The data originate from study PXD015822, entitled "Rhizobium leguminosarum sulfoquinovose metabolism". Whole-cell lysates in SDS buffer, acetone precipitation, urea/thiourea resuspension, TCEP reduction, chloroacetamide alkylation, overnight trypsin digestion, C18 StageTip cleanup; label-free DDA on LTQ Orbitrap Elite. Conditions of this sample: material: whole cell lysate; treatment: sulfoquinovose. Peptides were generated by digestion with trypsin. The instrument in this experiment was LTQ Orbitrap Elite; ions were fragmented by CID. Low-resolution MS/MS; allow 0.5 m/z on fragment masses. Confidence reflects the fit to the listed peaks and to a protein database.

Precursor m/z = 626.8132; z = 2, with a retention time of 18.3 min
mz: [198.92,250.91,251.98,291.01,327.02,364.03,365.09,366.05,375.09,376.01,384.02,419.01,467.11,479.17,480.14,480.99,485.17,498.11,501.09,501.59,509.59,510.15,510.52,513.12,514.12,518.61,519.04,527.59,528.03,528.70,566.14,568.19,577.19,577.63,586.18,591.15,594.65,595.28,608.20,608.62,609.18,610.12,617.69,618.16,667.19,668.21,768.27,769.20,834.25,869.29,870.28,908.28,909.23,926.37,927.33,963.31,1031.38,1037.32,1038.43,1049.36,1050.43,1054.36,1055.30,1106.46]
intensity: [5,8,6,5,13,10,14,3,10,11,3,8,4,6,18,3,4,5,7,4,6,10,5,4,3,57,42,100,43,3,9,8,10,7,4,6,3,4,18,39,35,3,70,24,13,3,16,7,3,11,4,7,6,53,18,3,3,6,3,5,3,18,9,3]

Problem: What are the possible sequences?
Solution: VVQGTTTM[+15.9949]QSGK
Confidence in the match: 99%

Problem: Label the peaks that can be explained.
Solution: 198.92 = b2+, 291.01 = y3+, 327.02 = b3+, 419.01 = y4+, 467.11 = b5-H2O+, 485.17 = b5+, 518.61 = y10-H2O++, 527.59 = y10++, 566.14 = y5+, 568.19 = b6-H2O+, 577.19 = y11++, 586.18 = b6+, 617.69 = prec-H2O++, 667.19 = y6+, 668.21 = y6+ isotope, 768.27 = y7+, 769.20 = y7+ isotope, 834.25 = b8+, 869.29 = y8+, 870.28 = y8+ isotope, 908.28 = y9-H2O+, 926.37 = y9+, 927.33 = y9+ isotope, 1031.38 = b10-H2O+, 1037.32 = y10-NH3+, 1038.43 = y10-NH3+ isotope, 1049.36 = b10+, 1050.43 = b10+ isotope, 1054.36 = y10+, 1055.30 = y10+ isotope, 1106.46 = b11+

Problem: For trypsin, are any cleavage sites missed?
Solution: No site was missed.

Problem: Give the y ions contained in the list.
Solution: y3, y4, y5, y6, y7, y8, y9, y10 and y11.

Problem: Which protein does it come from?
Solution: LPS ABC transporter substrate-binding protein LptA (ELI03_00250, A0A4Q8XU93, Rhizobium leguminosarum), residues 74 to 85 (not unique: other genes encoding it, 16).